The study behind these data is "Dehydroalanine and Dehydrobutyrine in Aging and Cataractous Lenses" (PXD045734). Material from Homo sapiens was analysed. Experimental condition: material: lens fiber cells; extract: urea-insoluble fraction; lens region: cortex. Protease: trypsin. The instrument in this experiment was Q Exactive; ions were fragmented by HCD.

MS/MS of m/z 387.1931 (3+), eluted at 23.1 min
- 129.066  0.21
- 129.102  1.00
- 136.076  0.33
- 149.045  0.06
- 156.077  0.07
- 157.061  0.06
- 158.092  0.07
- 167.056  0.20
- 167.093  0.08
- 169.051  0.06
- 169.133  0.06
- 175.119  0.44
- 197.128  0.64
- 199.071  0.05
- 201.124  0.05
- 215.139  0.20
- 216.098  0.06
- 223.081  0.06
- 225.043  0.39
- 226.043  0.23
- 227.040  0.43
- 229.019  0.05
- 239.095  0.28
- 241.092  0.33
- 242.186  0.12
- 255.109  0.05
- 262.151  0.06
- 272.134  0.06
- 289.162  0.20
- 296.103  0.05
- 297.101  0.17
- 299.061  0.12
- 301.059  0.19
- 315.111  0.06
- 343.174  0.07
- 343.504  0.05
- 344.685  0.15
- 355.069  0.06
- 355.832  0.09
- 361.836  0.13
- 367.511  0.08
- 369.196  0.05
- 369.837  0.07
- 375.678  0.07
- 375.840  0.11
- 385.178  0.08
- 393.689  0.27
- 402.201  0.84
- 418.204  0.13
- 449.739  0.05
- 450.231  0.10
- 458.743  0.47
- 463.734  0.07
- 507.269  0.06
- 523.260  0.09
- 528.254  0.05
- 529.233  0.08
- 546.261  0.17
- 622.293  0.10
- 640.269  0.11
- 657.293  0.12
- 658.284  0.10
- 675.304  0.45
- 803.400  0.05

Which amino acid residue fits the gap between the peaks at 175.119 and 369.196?
It works out to 194.077, which fits histidine (H) with carbamidomethylation (residue mass 194.080).

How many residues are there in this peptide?
8 amino acid residues.

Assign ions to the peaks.
y1	175.119
y2	369.196
y4++	344.685
y5	803.400
y5++	402.201
y6++	458.743
y7++	523.260
y1-NH3	158.092
y5-NH3++	393.689
y6-H2O++	449.739
y6-NH3++	450.231
a2	216.098
Y immonium	136.076

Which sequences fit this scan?
  NELDRYH(cam)R (probable)

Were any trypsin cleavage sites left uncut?
1 altogether: after R5.

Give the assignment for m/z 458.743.
Identity of m/z 458.743: y6++ - the last 6 residues (LDRYHR), charge 2+.

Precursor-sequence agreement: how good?
The calculated m/z is 387.1916, so the error is +3.8 ppm.

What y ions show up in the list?
y1, y2, y4, y5, y6 and y7.